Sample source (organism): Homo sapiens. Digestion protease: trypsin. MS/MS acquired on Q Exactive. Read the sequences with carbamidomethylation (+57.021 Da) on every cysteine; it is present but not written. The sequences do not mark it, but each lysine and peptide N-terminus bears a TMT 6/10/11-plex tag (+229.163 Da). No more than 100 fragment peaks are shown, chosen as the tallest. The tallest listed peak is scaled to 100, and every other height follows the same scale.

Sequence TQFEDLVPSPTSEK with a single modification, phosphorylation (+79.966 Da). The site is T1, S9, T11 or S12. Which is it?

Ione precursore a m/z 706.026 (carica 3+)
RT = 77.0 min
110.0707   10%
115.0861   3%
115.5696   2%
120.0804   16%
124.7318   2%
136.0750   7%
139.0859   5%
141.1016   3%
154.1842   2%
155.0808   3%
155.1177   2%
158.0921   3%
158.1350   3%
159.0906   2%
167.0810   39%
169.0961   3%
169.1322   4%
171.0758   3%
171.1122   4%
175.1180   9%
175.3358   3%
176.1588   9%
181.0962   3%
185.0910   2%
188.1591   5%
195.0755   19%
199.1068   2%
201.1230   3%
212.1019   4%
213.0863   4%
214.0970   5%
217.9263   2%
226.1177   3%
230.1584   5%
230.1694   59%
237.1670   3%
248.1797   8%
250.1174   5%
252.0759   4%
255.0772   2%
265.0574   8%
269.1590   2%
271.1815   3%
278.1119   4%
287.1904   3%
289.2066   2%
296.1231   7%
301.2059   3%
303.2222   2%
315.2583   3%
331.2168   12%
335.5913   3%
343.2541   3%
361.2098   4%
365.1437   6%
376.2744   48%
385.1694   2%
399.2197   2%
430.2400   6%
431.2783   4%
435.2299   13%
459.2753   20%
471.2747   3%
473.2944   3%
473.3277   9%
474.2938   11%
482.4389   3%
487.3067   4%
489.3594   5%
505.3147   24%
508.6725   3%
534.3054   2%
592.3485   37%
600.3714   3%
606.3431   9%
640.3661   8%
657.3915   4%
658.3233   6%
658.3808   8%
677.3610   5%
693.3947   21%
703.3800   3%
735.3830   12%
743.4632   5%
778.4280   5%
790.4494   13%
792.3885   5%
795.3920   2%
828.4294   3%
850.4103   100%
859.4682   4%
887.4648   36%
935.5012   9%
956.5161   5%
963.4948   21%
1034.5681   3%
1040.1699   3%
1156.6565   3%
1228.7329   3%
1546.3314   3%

The site is S9, that is, TQFEDLVPS(ph)PTSEK. y4 at 693.3947 and y5 at 790.4494: consistent with S9, not with T11. With the modification on S9 there is a fit to y3 at 592.3485, y4 at 693.3947 and y5 at 790.4494; with it on S12 there is not. The signal assigned to b2 at 459.2753, b5 at 850.4103 and b6 at 963.4948 is compatible with S9 and not with T1.

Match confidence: 0.99
What each peak is:
y1: 376.27
y2: 505.31
y3: 592.35
y4: 693.39
y5: 790.45
b1: 331.22
b2: 459.28
b3: 606.34
b4: 735.38
b5: 850.41
b6: 963.49
y2-H2O: 487.31
y6-H3PO4: 859.47
y6-H3PO4++: 430.24
y7-H3PO4: 956.52
a1: 303.22
a2: 431.28
a6: 935.50
int. PT-CO: 171.11
int. PT-H2O: 181.10
int. PT: 199.11
int. PS(ph): 265.06
imm(F): 120.08
tag ion: 230.17